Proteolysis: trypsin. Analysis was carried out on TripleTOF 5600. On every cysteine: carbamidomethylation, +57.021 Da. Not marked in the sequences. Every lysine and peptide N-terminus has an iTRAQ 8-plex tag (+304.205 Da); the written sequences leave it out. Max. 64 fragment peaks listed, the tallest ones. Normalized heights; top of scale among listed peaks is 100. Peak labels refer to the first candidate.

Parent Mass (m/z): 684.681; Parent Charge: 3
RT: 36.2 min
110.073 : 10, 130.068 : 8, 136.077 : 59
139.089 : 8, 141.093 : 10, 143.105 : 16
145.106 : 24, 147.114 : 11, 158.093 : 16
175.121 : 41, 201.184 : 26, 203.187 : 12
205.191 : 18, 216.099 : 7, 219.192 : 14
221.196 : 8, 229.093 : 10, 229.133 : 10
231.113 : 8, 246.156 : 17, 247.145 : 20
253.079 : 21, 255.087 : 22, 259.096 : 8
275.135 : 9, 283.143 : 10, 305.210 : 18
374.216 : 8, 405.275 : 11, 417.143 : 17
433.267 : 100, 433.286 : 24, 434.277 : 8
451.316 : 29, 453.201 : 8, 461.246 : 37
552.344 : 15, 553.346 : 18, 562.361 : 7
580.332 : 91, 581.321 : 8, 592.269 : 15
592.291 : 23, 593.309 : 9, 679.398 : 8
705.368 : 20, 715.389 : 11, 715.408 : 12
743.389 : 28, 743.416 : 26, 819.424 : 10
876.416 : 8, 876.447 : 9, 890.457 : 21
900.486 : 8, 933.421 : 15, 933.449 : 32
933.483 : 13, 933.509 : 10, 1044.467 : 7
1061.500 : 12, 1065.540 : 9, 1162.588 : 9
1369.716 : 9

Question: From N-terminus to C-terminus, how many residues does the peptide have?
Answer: Number of residues: 15.

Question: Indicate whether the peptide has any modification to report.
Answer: Negative.

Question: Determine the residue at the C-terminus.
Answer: It is arginine (R).

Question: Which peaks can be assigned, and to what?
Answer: imm Y at 136.08, y1-NH3 at 158.09, y1 at 175.12, int(SQ) at 216.10, int(GGN) at 229.09, y2-NH3 at 229.13, y2 at 246.16, cleaved tag at 305.21, y3 at 374.22, a1 at 405.28, b1 at 433.27, y4 at 461.25, a2 at 552.34, b2 at 580.33, y5 at 592.29, y6 at 705.37, a3 at 715.41, b3 at 743.42, y7 at 819.42, y8 at 876.45, b4 at 890.46, y9 at 933.45, y10 at 1061.50

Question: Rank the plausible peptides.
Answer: QFYFTQGGNLMSQAR
Assignment confidence: probable, 90%

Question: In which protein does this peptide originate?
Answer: Adaptor protein, phosphotyrosine interacting with PH domain and leucine zipper 1 (APPL1, A0ABI7ZPM7), residues 300 to 314.

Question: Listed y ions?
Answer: y1, y2, y3, y4, y5, y6, y7, y8, y9 and y10.

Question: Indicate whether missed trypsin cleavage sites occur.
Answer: None.

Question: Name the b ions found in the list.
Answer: b1, b2, b3 and b4.